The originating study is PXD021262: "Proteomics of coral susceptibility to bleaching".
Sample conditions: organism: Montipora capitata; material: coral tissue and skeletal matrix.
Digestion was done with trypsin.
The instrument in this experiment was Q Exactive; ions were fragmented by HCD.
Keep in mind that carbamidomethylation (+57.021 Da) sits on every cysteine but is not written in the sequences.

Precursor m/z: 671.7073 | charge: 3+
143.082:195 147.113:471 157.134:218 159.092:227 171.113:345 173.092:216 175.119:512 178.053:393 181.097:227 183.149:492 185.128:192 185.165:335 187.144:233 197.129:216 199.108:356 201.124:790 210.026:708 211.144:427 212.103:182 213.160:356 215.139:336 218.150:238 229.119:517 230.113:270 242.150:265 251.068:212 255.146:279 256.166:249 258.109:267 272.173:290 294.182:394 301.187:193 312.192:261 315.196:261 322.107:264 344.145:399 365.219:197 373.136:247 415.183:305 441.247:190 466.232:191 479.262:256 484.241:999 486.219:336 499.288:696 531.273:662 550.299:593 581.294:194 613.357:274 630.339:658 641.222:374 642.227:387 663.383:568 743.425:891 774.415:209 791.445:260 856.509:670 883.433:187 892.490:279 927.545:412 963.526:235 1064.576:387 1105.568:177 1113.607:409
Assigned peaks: 484.24 is internal PTIGD, 201.12 is y2-NH3, 550.30 is y5, 663.38 is y6, 147.11 is y1, 294.18 is internal LPT-H2O, 1064.58 is y10, 892.49 is y8, 312.19 is internal LPT, 791.45 is y7, 479.26 is y4, 256.17 is b3, 218.15 is y2, 963.53 is y9, 774.42 is y7-NH3, 365.22 is y3, 143.08 is b2, 581.29 is internal PTIGDP
Best hit: AALPTIGDPITATQLANFAK
Match confidence: 99%
Calculated mass: 2012.0942 Da
Precursor error: +2.9 ppm
Explained intensity: 29%
Neutral mass: 2012.100 Da